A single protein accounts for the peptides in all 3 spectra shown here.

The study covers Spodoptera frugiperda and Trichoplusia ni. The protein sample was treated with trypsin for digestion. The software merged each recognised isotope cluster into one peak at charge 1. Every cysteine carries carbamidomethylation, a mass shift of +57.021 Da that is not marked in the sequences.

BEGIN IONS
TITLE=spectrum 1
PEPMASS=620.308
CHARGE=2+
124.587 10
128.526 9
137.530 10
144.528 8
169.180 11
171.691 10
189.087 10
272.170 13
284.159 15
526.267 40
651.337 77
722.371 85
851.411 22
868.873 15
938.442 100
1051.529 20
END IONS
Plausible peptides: {"TSLSEAGAGGHPR": 0.99}
Fragment ions:
* 189.087 = b2+
* 272.170 = y2+
* 284.159 = b3-H2O+
* 526.267 = y11++
* 651.337 = y7+
* 722.371 = y8+
* 851.411 = y9+
* 938.442 = y10+
* 1051.529 = y11+

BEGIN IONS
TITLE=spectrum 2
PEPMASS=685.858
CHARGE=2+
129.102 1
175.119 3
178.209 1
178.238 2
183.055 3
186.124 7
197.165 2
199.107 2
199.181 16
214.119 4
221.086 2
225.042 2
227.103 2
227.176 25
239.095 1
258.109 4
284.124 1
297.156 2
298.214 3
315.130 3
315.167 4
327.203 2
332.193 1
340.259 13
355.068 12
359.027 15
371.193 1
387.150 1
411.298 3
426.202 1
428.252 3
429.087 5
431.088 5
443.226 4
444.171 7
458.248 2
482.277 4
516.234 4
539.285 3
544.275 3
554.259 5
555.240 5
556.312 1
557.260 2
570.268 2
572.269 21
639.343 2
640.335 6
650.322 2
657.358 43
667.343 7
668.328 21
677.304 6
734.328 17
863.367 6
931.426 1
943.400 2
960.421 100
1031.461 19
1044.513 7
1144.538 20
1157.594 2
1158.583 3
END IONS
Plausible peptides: {"LILAPEGPGSTCR": 0.99}
Fragment ions:
* 175.119 = y1+
* 199.107 = int. PE-CO
* 199.181 = a2+
* 227.103 = int. PE
* 227.176 = b2+
* 284.124 = int. PEG
* 298.214 = int. ILA
* 340.259 = b3+
* 411.298 = b4+
* 516.234 = y10++
* 677.304 = y6+
* 734.328 = y7+
* 863.367 = y8+
* 943.400 = y9-NH3+
* 960.421 = y9+
* 1031.461 = y10+
* 1144.538 = y11+

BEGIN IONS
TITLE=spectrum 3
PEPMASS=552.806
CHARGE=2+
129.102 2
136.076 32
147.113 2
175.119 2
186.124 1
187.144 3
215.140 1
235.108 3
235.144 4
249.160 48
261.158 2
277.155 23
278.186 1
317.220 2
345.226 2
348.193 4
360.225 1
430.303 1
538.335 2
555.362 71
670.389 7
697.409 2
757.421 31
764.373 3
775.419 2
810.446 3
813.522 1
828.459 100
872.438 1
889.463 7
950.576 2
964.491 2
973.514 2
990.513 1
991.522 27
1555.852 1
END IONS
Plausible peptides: {"LYASDPLGLR": 0.99}
Fragment ions:
* 136.076 = Imm-Y
* 175.119 = y1+
* 235.108 = int. YA
* 249.160 = a2+
* 277.155 = b2+
* 278.186 = y5++
* 345.226 = y3+
* 348.193 = b3+
* 538.335 = y5-NH3+
* 555.362 = y5+
* 670.389 = y6+
* 757.421 = y7+
* 810.446 = y8-H2O+
* 828.459 = y8+
* 973.514 = y9-H2O+
* 991.522 = y9+

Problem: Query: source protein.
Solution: LOW QUALITY PROTEIN: nuclear pore complex protein Nup205 (LOC113493667, A0A7E5VGK5, Trichoplusia ni).